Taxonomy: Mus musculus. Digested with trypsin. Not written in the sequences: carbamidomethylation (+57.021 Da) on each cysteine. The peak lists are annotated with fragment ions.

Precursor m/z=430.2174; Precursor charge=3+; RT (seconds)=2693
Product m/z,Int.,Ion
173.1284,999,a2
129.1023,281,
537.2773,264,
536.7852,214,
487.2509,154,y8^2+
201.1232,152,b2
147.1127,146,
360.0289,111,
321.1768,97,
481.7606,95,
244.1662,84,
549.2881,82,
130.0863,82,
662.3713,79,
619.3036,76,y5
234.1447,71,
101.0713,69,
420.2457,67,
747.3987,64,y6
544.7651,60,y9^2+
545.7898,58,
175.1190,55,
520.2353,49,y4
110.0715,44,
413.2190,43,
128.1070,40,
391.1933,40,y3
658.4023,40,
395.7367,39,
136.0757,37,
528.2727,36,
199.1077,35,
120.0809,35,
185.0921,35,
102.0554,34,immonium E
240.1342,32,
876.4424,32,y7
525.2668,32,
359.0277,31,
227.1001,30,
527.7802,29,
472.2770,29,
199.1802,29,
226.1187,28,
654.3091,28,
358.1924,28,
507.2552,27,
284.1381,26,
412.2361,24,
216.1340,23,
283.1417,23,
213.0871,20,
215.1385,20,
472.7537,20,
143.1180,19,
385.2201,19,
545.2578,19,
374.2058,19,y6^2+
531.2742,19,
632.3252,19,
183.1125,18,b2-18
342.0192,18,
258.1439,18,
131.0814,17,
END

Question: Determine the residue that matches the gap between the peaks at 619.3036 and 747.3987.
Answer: A difference of 128.0951 is observed; it matches lysine (K), residue mass 128.0950.

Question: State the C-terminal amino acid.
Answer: The residue is glutamate (E).

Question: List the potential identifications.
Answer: SIDPEKVESRE
Reliability: 0.99
Likely interfering peptide: SLQGDKLEVSSK (3+), giving 147.1127 y1 | 234.1447 y2 | 321.1768 y3 | 420.2457 y4 | 549.2881 y5 | 662.3713 y6